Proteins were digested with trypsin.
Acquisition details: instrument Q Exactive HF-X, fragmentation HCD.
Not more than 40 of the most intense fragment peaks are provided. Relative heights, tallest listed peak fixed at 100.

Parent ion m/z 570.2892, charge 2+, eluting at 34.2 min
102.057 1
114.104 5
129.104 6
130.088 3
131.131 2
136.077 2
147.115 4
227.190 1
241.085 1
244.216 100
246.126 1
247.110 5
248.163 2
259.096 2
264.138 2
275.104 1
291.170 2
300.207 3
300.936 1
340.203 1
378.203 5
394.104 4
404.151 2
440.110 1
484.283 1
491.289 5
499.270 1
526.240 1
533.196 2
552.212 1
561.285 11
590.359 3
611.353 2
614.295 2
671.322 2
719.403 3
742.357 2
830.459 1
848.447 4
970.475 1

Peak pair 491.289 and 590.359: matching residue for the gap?
Between the peaks lies a gap of 99.070, matching valine (V), for which the residue mass is 99.068.

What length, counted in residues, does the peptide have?
Number of residues: 10.

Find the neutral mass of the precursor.
Take the m/z, subtract 1.00728, multiply what remains by 2, and you get 1138.564 Da.

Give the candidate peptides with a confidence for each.
1) QYEEVLSGSK - firm, 99%

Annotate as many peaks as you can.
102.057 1 immonium E
114.104 5 ?
129.104 6 y1-H2O
130.088 3 y1-NH3
131.131 2 ?
136.077 2 immonium Y
147.115 4 y1
227.190 1 ?
241.085 1 ?
244.216 100 ?
246.126 1 ?
247.110 5 ?
248.163 2 ?
259.096 2 ?
264.138 2 a2
275.104 1 b2-NH3
291.170 2 y3
300.207 3 ?
300.936 1 ?
340.203 1 ?
378.203 5 y4
394.104 4 ?
404.151 2 b3-NH3
440.110 1 ?
484.283 1 ?
491.289 5 y5
499.270 1 ?
526.240 1 ?
533.196 2 b4-NH3
552.212 1 ?
561.285 11 p-H2O^2+
590.359 3 y6
611.353 2 ?
614.295 2 ?
671.322 2 ?
719.403 3 y7
742.357 2 ?
830.459 1 ?
848.447 4 y8
970.475 1 ?

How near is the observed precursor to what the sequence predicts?
Using the theoretical m/z of 570.2826, one obtains an error of +11.6 ppm.